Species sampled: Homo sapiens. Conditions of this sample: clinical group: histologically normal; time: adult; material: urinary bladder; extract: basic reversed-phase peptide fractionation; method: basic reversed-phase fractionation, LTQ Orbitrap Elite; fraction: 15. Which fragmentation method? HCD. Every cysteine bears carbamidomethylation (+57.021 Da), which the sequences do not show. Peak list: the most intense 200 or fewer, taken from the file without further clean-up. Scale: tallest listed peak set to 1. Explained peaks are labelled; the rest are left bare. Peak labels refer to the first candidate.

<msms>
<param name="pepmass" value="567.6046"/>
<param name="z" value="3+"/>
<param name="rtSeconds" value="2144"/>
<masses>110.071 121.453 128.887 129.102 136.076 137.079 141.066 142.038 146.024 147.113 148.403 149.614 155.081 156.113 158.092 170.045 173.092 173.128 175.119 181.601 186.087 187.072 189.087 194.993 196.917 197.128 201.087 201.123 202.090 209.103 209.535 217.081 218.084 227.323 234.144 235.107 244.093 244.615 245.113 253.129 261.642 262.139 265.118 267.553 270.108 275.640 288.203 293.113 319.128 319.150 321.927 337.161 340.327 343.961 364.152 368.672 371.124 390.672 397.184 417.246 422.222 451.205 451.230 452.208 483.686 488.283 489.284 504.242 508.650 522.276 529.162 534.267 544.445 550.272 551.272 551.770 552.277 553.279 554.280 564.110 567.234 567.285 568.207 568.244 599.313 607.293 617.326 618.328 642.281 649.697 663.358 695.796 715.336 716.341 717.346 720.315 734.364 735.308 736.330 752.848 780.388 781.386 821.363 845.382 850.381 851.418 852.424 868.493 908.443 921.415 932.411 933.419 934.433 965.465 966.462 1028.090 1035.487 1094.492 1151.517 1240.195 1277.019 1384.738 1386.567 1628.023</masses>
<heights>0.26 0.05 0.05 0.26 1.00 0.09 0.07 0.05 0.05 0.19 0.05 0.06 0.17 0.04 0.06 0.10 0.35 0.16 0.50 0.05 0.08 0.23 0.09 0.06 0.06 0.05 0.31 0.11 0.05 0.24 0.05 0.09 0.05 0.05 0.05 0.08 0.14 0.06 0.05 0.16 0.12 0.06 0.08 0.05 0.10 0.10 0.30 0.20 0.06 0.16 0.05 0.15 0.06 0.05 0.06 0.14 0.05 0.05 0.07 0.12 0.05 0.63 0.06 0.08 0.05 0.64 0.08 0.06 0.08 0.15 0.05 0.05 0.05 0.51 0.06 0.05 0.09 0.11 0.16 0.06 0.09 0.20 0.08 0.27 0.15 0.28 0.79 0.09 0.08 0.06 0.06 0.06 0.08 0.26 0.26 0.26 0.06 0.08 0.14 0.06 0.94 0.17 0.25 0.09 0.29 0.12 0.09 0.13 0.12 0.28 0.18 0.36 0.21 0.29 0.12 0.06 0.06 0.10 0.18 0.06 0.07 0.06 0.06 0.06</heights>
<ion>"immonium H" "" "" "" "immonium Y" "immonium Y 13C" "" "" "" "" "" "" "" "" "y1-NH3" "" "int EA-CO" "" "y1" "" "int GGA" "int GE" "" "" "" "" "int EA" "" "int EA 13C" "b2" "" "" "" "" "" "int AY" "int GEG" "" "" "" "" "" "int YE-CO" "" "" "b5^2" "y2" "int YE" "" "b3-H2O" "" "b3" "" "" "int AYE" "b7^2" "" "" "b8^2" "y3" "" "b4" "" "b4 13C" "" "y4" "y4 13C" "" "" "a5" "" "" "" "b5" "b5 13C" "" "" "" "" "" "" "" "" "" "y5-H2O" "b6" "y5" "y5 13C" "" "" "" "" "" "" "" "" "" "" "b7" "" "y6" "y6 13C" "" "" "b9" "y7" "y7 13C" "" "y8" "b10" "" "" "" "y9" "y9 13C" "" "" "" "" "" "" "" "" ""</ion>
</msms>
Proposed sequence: HAQNVGEGGAYEAELR
Chance of being right: 99%
Molecular formula: C71H109N23O26 | Calculated mass: 1699.7914 Da | Bonds covered: 14 of 15 | Source protein: Integrin alpha-5 (ITGA5, P08648) | Residues: 679-694 | Protein's organism: Homo sapiens | Measured neutral mass: 1699.792 Da